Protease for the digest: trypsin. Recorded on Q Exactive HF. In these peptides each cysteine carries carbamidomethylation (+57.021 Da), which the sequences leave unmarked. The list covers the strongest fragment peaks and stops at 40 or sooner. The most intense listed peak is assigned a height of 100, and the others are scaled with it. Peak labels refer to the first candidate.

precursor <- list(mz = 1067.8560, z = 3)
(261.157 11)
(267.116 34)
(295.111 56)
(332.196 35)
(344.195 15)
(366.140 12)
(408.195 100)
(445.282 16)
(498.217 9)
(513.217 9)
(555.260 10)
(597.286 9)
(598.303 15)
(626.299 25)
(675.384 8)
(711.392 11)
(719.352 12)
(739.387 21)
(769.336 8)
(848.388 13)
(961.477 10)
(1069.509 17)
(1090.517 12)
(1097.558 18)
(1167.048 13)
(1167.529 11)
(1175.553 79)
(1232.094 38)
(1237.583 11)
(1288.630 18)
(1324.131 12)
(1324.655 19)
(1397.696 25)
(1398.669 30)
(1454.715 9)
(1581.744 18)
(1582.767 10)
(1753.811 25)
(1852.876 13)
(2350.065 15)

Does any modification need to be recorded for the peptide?
Yes, the peptide has oxidation on M1.

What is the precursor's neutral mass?
Neutral mass: 3200.546 Da; formula: (m/z − 1.00728) × 3.

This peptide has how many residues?
28 residues in total.

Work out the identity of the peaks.
261.157  y(2) +NK
332.196  y(3) +A
445.282  y(4) +L
719.352  y(6) +NC
848.388  y(7) +E
961.477  y(8) +I
1090.517  y(9) +E
1237.583  y(10) +F
1581.744  y(13) +SEK
1753.811  y(15) +GD
1852.876  y(16) +V
1069.509  y(19)^2+ +GEV
2350.065  y(21) +PD
1175.553  y(21)^2+
1232.094  y(22)^2+ +L
1288.630  y(23)^2+ +I
1324.131  y(24)^2+ +A
1397.696  y(25)^2+ +F
295.111  b(2) +M[+15.9949]F
408.195  b(3) +I
555.260  b(4) +F
626.299  b(5) +A
739.387  b(6) +I
1167.048  y(21)-NH3^2+
344.195  b(3)-CH4SO
675.384  b(6)-CH4SO
267.116  a(2)
598.303  a(5)
711.392  a(6)
498.217  int. PDGEV
597.286  int. PDGEVV

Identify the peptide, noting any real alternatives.
1. M[+15.9949]FIFAILPDGEVVGDSEKFEIENCLANK [99%]

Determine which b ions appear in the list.
b2, b3, b4, b5 and b6.

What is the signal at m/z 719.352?
m/z 719.352: y(6), the last 6 residues (NCLANK), charge 1+.

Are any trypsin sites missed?
The enzyme failed to cut after K18, giving a count of 1.

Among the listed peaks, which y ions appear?
y2, y3, y4, y6, y7, y8, y9, y10, y13, y15, y16, y19, y21, y22, y23, y24 and y25.